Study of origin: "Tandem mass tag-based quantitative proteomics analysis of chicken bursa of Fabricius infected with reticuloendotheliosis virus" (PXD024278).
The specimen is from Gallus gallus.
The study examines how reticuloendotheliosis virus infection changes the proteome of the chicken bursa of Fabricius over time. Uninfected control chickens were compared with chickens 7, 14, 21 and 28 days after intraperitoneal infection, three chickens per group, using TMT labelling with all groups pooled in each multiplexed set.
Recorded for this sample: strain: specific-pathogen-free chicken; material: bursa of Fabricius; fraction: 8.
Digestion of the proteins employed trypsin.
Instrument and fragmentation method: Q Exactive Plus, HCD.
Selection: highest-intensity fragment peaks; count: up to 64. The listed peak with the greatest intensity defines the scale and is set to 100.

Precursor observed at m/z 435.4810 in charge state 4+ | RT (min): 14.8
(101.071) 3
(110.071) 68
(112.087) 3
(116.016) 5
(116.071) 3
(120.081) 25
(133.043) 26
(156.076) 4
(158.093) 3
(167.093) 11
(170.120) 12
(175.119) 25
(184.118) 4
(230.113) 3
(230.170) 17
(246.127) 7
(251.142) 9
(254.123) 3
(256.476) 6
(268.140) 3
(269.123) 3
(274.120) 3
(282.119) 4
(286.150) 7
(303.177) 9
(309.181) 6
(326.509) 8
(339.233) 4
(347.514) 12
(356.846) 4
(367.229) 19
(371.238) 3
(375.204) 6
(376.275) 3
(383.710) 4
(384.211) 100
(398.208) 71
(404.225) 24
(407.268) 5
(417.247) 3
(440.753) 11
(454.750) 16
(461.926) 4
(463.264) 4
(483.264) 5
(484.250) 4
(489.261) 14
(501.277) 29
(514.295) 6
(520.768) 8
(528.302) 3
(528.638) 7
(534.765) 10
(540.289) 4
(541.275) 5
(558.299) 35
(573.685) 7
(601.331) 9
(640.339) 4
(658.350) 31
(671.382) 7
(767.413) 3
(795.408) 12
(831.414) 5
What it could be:
1. (+229.16)-HFSGHLC(+57.02)IGPTQR (confidence 0.99)
Elemental formula: C73[13C]4H120N23[15N]O20S
Explained intensity: 66%
Precursor neutral mass: 1737.895 Da
Order taken from the database: none
What each peak is: [(101.07, "immonium Q"), (110.07, "immonium H"), (112.09, "immonium R-NH3"), (120.08, "immonium F"), (133.04, "immonium C(cam)"), (158.09, "y1-NH3"), (175.12, "y1"), (184.12, "b1++"), (230.11, "TQ internal"), (230.17, "tag ion"), (246.13, "LC(+57.02)-CO internal"), (251.14, "y4++"), (274.12, "LC(+57.02) internal"), (282.12, "SGH internal"), (286.15, "y2-NH3"), (303.18, "y2"), (339.23, "a1"), (356.85, "b7+++"), (367.23, "b1"), (398.21, "b5++"), (404.23, "y3"), (454.75, "b6++"), (483.26, "y4-H2O"), (484.25, "y4-NH3"), (501.28, "y4"), (514.30, "b2"), (534.77, "b7++"), (540.29, "y5-H2O"), (558.30, "y5"), (601.33, "b3"), (640.34, "b4-H2O"), (658.35, "b4"), (671.38, "y6"), (767.41, "a5"), (795.41, "b5"), (831.41, "y7")]